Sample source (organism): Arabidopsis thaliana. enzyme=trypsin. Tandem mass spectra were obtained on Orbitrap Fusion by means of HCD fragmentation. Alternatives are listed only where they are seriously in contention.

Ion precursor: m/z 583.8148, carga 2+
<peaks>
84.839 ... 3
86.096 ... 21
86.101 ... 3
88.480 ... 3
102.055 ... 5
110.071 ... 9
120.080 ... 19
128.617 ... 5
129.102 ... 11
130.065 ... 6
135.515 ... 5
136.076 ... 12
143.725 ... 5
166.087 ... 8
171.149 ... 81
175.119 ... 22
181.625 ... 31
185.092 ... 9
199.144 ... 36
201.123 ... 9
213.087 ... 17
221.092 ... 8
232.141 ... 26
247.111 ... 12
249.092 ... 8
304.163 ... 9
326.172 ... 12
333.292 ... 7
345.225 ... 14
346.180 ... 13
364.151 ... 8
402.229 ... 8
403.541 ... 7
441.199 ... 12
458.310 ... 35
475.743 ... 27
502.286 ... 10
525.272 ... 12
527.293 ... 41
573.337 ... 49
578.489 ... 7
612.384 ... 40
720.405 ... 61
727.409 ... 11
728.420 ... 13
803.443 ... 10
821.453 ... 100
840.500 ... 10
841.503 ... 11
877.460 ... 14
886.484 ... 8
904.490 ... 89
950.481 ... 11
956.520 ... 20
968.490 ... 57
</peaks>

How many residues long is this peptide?
It has 10 residues.

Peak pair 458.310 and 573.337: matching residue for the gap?
The gap equals 115.027 and corresponds to aspartate (D), which has a residue mass of 115.027.

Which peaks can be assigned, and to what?
y1 (175.12); y2 (232.14); y3 (345.23); y4 (458.31); y5 (573.34); y6 (720.41); y7 (821.45); y8 (968.49); b2 (199.14); b3 (346.18); y7-H2O (803.44); y7-H2O++ (402.23); y8-CH4SO (904.49); y8-H2O (950.48); y8-H2O++ (475.74); y9-H2O++ (525.27); a2 (171.15); internal-VM[+15.9949] (247.11); internal-M[+15.9949]T (249.09); internal-TFD (364.15); immonium L/I (86.10); immonium F (120.08)

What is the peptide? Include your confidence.
VVM[+15.9949]TFDLIGR, 99%
Another precursor seems to contribute: LPDIDPVLQR (2+, m/z 583.33): b3 (326.17); y5 (612.38); y6 (727.41); y7 (840.50)